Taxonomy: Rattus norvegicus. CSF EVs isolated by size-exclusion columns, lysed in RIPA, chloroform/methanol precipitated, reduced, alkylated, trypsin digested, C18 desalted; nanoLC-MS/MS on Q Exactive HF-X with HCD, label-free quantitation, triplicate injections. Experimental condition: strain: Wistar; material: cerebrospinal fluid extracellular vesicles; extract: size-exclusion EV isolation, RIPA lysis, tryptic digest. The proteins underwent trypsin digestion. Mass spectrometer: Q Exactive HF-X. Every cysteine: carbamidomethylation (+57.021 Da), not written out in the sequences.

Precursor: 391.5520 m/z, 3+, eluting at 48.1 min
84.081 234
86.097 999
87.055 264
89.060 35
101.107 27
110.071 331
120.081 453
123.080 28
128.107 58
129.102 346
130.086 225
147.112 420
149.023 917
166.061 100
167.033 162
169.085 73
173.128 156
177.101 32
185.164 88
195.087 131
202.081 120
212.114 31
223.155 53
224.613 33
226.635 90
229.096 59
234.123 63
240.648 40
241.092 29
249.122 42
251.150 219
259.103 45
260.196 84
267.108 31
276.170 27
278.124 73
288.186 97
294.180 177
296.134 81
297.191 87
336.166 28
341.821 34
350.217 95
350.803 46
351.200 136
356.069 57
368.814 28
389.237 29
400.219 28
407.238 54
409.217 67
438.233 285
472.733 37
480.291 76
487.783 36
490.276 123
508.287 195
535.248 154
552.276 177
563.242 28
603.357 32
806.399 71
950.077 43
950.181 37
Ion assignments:
86.097: immonium L/I
120.081: immonium F
147.112: y(1)
129.102: y(1)-H2O
110.071: immonium H
438.233: y(4)
87.055: immonium N
84.081: immonium K-NH3
130.086: y(1)-NH3
251.150: internal LH
508.287: b(5)
294.180: y(2)
552.276: y(5)
535.248: y(5)-NH3
351.200: y(3)
195.087: internal HG
490.276: b(5)-H2O
202.081: internal NS
350.217: b(3)
185.164: a(2)
296.134: internal HGT
480.291: a(5)
278.124: internal HGT-H2O
806.399: y(8)-NH3
409.217: internal LHGT
407.238: b(4)
223.155: internal LH-CO
259.103: internal NSG
603.357: b(6)-H2O
241.092: internal NSG-H2O
101.107: immonium K
276.170: y(2)-H2O
Top candidate: VLHGTINSGFK (confidence 99%)
Modified residues: none
Molecular formula: C53H85N15O15
Theoretical neutral mass: 1171.6350 Da
Intensity explained: 69%
Backbone bonds with an ion: 8 of 10
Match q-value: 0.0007
Protein match: C4b-binding protein alpha chain (C4bpa, Q63514)
Residues: 209-219
Order taken from the database: V1-H3